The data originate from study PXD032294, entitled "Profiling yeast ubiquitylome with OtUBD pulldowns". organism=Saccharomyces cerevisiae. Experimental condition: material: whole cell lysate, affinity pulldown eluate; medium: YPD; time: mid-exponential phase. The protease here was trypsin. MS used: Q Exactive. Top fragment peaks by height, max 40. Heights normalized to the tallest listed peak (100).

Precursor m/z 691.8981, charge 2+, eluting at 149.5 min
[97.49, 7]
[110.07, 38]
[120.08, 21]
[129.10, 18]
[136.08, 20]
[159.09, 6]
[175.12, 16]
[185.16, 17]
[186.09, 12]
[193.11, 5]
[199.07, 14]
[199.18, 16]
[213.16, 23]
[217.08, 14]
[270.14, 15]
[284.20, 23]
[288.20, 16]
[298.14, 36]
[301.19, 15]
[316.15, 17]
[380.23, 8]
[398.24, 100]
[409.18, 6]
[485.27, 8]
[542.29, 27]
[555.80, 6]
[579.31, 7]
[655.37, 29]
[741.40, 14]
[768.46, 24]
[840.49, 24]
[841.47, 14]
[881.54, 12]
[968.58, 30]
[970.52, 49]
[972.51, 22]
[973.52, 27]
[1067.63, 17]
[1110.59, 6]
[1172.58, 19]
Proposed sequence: ESVVSLILGSPPGK (99%)
Chemical formula: C62H107N15O20 | Calculated monoisotopic mass: 1381.7817 Da | Precursor mass error: -0.0 ppm | Matched intensity: 49% | Bonds covered: 10 of 13 | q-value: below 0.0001 | From protein: Pre-rRNA-processing protein PNO1 (PNO1, Q99216) | Position in protein: 245-258
Peak annotations:
[97.49, 7] unassigned
[110.07, 38] unassigned
[120.08, 21] unassigned
[129.10, 18] y1-H2O
[136.08, 20] unassigned
[159.09, 6] unassigned
[175.12, 16] unassigned
[185.16, 17] unassigned
[186.09, 12] unassigned
[193.11, 5] unassigned
[199.07, 14] b2-H2O
[199.18, 16] unassigned
[213.16, 23] unassigned
[217.08, 14] b2
[270.14, 15] unassigned
[284.20, 23] internal-ILG
[288.20, 16] unassigned
[298.14, 36] b3-H2O
[301.19, 15] y3
[316.15, 17] b3
[380.23, 8] y4-H2O
[398.24, 100] y4
[409.18, 6] unassigned
[485.27, 8] y5
[542.29, 27] y6
[555.80, 6] unassigned
[579.31, 7] unassigned
[655.37, 29] y7
[741.40, 14] unassigned
[768.46, 24] y8
[840.49, 24] unassigned
[841.47, 14] unassigned
[881.54, 12] y9
[968.58, 30] y10
[970.52, 49] unassigned
[972.51, 22] unassigned
[973.52, 27] unassigned
[1067.63, 17] y11
[1110.59, 6] unassigned
[1172.58, 19] unassigned